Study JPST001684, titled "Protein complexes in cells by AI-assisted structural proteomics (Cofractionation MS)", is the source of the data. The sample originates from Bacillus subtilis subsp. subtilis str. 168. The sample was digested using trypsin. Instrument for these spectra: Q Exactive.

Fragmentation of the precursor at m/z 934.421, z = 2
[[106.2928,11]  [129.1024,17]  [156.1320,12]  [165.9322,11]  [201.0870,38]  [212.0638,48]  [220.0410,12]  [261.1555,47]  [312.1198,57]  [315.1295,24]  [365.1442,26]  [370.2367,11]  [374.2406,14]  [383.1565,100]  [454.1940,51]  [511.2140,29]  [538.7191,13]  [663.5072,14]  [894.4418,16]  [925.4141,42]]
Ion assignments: 261.1555 is y(2) +NK | 374.2406 is y(3) +I | 925.4141 is y(8) | 201.0870 is b(2) +EA | 129.1024 is y(1)-H2O | 312.1198 is b(3)-H2O | 383.1565 is b(4)-H2O | 454.1940 is b(5)-H2O | 511.2140 is b(6)-H2O
Shortlist:
* EAEAAGAD[-18.0106]FVGDTDYINK (outside chance)
* EAE[-18.0106]AAGADFVGDTDYINK (outside chance)
Positional isomers that this scan does not fully resolve.